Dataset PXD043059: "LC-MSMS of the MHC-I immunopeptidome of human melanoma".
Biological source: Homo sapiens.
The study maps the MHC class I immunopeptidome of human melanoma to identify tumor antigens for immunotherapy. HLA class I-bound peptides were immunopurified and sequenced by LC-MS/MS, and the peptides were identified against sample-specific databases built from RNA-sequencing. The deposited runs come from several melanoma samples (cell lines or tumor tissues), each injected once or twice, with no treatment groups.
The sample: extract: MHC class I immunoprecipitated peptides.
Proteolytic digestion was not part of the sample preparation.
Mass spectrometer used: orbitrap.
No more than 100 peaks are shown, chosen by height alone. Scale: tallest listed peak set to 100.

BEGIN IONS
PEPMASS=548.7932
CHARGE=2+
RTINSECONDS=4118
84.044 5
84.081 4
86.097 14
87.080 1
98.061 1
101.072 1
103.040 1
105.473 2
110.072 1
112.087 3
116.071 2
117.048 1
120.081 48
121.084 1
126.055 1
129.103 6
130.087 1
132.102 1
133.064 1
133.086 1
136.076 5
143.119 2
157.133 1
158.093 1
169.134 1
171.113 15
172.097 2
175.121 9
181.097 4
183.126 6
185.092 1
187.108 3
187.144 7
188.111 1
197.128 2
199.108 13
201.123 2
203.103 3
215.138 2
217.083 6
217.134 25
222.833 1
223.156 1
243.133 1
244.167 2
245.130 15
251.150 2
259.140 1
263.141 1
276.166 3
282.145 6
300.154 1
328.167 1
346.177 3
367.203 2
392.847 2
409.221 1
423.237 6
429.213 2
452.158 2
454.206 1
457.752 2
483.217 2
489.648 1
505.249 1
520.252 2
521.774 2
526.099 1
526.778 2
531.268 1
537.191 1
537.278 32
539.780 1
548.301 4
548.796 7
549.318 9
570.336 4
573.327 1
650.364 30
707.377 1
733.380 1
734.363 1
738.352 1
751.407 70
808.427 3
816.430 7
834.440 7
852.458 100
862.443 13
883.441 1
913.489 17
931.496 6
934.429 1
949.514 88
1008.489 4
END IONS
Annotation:
175.121: y1 +R
276.166: y2 +T
423.237: y3 +F
537.278: y4 +N
650.364: y5 +I
751.407: y6 +T
852.458: y7 +T
949.514: y8 +P
245.130: b2 +FP
346.177: b3 +T
158.093: y1-NH3
259.140: y2-NH3
520.252: y4-NH3
367.203: y6-H2O^2
834.440: y7-H2O
931.496: y8-H2O
328.167: b3-H2O
429.213: b4-H2O
217.134: a2
548.796: prec^2
171.113: int PT-CO
181.097: int PT-H2O
185.092: int TT-H2O
187.144: int TI-CO
197.128: int TI-H2O
199.108: int PT
203.103: int TT
215.138: int TI
282.145: int PTT-H2O
300.154: int PTT
86.097: immonium L/I
112.087: immonium R-NH3
120.081: immonium F
121.084: immonium F iso1
Hits:
1. FPTTINFTR - 0.99
Formula: C51H77N13O14 | Calculated monoisotopic mass: 1095.5713 Da | Mass error: +0.5 ppm | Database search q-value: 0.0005